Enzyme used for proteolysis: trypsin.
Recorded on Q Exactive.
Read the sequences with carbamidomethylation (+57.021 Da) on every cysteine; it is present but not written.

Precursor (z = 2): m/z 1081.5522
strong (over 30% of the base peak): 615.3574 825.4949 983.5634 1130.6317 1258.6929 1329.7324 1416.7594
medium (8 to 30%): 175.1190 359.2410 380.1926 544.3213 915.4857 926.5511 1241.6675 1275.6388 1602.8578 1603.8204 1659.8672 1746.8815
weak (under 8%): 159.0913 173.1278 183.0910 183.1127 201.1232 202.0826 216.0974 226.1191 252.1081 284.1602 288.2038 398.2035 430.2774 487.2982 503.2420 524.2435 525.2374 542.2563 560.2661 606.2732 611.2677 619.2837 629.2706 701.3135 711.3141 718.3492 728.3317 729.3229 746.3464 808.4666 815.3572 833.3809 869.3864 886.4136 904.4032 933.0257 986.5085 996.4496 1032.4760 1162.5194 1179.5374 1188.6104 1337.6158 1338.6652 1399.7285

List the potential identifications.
{"VTTNSGWSAQFGTPIAGGAALR": "99%"}

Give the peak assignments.
175.1190: y1
288.2038: y2
359.2410: y3
430.2774: y4
487.2982: y5
544.3213: y6
615.3574: y7
825.4949: y9
926.5511: y10
983.5634: y11
1130.6317: y12
1258.6929: y13
1329.7324: y14
1416.7594: y15
1659.8672: y17
1746.8815: y18
201.1232: b2
503.2420: b5
560.2661: b6
746.3464: b7
833.3809: b8
1032.4760: b10
1179.5374: b11
1337.6158: b13
808.4666: y9-NH3
1241.6675: y13-NH3
1399.7285: y15-NH3
183.1127: b2-H2O
284.1602: b3-H2O
398.2035: b4-H2O
542.2563: b6-H2O
728.3317: b7-H2O
729.3229: b7-NH3
886.4136: b9-H2O
1162.5194: b11-NH3
173.1278: a2
718.3492: a7
202.0826: int(NS)
216.0974: int(TN)
159.0913: W immonium